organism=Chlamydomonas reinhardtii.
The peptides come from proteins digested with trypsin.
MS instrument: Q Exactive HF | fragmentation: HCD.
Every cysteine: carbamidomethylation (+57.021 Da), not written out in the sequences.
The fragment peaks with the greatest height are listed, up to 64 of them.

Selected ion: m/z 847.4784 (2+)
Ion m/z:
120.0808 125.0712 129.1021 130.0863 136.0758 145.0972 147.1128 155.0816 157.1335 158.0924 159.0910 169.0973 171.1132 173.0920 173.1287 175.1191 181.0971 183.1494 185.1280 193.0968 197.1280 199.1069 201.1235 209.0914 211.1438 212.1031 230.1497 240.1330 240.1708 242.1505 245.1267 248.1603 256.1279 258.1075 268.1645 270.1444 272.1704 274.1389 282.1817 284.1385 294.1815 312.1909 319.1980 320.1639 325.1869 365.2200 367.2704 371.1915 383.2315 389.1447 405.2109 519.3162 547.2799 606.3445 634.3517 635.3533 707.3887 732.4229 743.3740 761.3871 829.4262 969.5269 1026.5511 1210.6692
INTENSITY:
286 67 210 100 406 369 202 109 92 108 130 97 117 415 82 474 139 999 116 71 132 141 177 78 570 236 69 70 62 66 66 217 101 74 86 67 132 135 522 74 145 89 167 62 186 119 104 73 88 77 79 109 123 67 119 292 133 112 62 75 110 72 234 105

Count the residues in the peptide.
It contains 17 residues.

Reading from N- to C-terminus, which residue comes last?
Lysine, K.

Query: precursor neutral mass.
Evaluating 2 × (m/z − 1.00728) gives 1692.942 Da.

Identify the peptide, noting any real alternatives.
1. TATPIALGYVTSSIATK: 99%

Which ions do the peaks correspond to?
282.1817: internal PIA
173.0920: b2+
136.0758: imm(Y)
145.0972: a2+
1026.5511: y10+
248.1603: y2+
129.1021: y1-H2O+
147.1128: y1+
319.1980: y3+
294.1815: internal TPI-H2O
274.1389: b3+
707.3887: y7+
155.0816: b2-H2O+
519.3162: y5+
1210.6692: y12+
256.1279: b3-H2O+
130.0863: y1-NH3+
312.1909: internal TPI
383.2315: internal ATPI
405.2109: internal ALGY
371.1915: b4+
969.5269: y9+
230.1497: y2-H2O+
270.1444: internal ATP
606.3445: y6+
242.1505: internal ALG

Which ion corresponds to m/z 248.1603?
You are looking at y2+ at m/z 248.1603, which corresponds to the last 2 residues (TK), charge 1+.

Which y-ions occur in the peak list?
y1, y2, y3, y5, y6, y7, y9, y10 and y12.

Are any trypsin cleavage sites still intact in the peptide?
None present.